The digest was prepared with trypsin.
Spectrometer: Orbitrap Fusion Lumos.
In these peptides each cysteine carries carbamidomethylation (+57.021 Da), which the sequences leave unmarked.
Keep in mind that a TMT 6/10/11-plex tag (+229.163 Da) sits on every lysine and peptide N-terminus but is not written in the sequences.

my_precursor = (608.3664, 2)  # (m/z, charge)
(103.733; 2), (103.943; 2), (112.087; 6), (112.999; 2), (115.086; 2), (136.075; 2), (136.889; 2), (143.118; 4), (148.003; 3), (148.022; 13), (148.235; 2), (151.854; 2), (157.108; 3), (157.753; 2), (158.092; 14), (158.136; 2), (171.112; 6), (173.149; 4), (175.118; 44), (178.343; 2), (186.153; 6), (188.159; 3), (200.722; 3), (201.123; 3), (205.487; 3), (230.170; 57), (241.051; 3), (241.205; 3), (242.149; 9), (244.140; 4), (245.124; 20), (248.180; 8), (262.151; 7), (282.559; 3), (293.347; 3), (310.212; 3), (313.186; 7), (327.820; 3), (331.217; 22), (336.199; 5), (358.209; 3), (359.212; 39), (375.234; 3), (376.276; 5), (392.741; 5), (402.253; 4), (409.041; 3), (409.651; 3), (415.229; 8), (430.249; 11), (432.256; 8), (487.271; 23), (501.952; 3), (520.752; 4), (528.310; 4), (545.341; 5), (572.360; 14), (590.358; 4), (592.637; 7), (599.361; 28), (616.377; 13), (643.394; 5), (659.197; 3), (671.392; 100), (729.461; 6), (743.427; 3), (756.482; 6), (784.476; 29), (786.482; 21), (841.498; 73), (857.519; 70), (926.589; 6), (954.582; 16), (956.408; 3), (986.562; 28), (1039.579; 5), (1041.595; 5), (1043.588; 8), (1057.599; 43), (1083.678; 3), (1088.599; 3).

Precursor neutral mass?
1214.718 Da, where the mass equals 2 times (m/z − 1.00728).

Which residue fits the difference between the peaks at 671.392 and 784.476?
Here the gap is 113.084, a match for leucine or isoleucine (L/I) with its residue mass of 113.084.

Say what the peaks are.
175.118: y(1) +R
262.151: y(2) +S
375.234: y(3) +L
432.256: y(4) +G
545.341: y(5) +L
616.377: y(6) +A
729.461: y(7) +L
786.482: y(8) +G
857.519: y(9) +A
359.212: b(1) +E
430.249: b(2) +A
487.271: b(3) +G
671.392: b(5) +LA
784.476: b(6) +L
841.498: b(7) +G
954.582: b(8) +L
157.108: y(1)-H2O
158.092: y(1)-NH3
244.140: y(2)-H2O
245.124: y(2)-NH3
358.209: y(3)-NH3
415.229: y(4)-NH3
528.310: y(5)-NH3
331.217: a(1)
402.253: a(2)
643.394: a(5)
756.482: a(6)
926.589: a(8)
599.361: prec-H2O(2+)
143.118: int GL-CO
171.112: int GL
201.123: int LS
242.149: int AGL
313.186: int AGLA
112.087: imm. R-NH3
230.170: tag ion

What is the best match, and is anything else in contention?
EAGLALGLSR (confidence 99%)

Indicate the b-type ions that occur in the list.
b1, b2, b3, b5, b6, b7 and b8.

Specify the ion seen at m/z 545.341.
The ion y(5) accounts for m/z 545.341: the last 5 residues (LGLSR), charge 1+.

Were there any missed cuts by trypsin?
No, none.

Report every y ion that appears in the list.
y1, y2, y3, y4, y5, y6, y7, y8 and y9.